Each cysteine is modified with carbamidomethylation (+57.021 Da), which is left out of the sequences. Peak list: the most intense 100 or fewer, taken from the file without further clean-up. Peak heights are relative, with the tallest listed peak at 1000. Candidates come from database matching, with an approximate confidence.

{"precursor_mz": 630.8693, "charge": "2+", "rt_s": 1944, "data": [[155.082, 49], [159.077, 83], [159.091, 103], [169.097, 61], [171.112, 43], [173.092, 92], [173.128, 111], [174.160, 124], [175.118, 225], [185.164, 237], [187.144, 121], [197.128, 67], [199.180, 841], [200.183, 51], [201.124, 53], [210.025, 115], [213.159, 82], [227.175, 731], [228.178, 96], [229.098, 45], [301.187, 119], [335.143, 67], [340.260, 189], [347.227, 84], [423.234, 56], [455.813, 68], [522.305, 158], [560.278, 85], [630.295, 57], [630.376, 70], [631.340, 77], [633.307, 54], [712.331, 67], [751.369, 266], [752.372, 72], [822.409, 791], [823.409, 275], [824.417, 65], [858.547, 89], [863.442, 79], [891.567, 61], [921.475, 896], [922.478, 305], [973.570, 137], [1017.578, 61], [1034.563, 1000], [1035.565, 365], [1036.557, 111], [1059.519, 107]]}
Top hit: IIIVANDVTFR, 0.99
Formula: C58H97N15O16
Error: +0.2 ppm
Backbone bonds with an ion: 7 of 10
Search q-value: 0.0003
Precursor neutral mass: 1259.724 Da
Peak annotations: 171.112 [int(VA)], 173.128 [int(VT-CO)], 175.118 [y1], 185.164 [int(IV-CO)], 199.180 [a2], 200.183 [a2 isotope], 201.124 [int(VT)], 213.159 [int(IV)], 227.175 [b2], 228.178 [b2 isotope], 340.260 [b3], 423.234 [y3], 522.305 [y4], 751.369 [y6], 752.372 [y6 isotope], 822.409 [y7], 823.409 [y7 isotope], 824.417 [y7 2nd isotope], 921.475 [y8], 922.478 [y8 isotope], 1034.563 [y9], 1035.565 [y9 isotope]

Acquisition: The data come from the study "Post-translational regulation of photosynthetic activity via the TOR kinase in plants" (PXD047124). Sample from Nicotiana benthamiana. Recorded for this sample: material: leaf; treatment: biotin labelling; time: 30 min; extract: streptavidin enrichment of biotinylated proteins. Proteolysis: trypsin. Instrument: Q Exactive, HCD.